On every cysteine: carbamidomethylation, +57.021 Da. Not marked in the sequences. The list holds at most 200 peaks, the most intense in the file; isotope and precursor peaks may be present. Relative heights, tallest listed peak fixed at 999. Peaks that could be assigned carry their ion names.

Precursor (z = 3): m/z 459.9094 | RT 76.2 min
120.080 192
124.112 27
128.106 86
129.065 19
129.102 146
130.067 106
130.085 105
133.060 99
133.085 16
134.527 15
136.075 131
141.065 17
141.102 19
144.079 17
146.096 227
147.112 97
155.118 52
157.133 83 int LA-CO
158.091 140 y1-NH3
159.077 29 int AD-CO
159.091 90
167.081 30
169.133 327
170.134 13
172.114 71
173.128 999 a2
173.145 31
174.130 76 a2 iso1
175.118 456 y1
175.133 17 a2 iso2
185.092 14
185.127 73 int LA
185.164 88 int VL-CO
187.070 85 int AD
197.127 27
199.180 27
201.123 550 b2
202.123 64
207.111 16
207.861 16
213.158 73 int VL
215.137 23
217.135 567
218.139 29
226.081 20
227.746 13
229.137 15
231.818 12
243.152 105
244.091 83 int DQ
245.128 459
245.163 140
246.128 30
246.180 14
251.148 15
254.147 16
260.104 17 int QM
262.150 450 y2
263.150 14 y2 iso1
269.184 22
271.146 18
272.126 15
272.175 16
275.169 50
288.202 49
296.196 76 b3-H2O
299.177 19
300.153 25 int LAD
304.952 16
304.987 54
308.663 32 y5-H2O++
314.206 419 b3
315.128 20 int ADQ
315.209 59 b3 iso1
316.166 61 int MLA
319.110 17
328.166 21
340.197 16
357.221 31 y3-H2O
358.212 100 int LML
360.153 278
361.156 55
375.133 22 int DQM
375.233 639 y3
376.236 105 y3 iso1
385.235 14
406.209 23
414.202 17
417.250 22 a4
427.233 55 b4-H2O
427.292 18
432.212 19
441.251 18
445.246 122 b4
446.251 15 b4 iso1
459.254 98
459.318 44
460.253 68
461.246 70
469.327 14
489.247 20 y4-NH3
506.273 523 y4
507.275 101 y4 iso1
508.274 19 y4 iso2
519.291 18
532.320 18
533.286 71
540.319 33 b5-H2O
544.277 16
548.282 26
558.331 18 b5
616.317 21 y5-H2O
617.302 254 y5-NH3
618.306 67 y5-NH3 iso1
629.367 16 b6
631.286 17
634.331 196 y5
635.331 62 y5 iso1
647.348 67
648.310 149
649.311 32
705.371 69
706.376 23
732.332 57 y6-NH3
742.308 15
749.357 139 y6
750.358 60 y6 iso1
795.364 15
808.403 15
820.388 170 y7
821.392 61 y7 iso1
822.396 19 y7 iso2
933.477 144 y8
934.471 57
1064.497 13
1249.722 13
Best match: TVLMLADQMISR - almost certain
Formula: C58H104N16O18S2 | Calculated mass: 1376.7156 Da | Intensity explained: 57% | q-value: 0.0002 | Organism: Mus musculus

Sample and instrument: Species of origin: Mus musculus. Conditions of this sample: material: male germ cells; fraction: fraction 4. Proteins were subjected to digestion with trypsin. For these measurements the instrument was Q Exactive HF and fragmentation was done by HCD.